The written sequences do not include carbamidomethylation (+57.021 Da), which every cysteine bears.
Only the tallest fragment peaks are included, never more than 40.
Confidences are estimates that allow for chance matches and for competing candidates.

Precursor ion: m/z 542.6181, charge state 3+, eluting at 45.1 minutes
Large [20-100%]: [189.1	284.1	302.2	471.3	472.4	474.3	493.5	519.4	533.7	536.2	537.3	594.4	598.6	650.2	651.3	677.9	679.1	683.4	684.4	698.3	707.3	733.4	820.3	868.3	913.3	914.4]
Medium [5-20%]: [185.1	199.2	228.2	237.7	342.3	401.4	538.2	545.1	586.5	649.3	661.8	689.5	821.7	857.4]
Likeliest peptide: NHIQTLVSGMAPTTR, 99%
Modifications: none
Molecular formula: C68H116N22O22S
Calculated mass: 1624.8355 Da
Precursor mass error: -1.9 ppm
Matched intensity: 18%
Backbone bonds with an ion: 7 of 14
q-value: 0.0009
Organism: Mus musculus
Precursor neutral mass: 1624.832 Da
Stretches of unproven order: N1-T5, G9-M10, T13-R15
Matched peaks: 189.1 = y3++, 474.3 = y4, 237.7 = y4++, 545.1 = y5, 733.4 = y7, 820.3 = y8, 594.4 = b5, 707.3 = b6, 689.5 = b6-H2O

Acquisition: Sample origin: Mus musculus. Recorded for this sample: material: oncogene-expressing (E1A, HRas G12V) mouse embryonic fibroblasts; genotype: Rnf144b knockdown (shRNA); medium: DMEM with 10% FBS. The sample was digested using trypsin. Peptides were fragmented with HCD and the spectra were recorded on Orbitrap Eclipse. Low-resolution MS/MS; allow 0.5 m/z on fragment masses.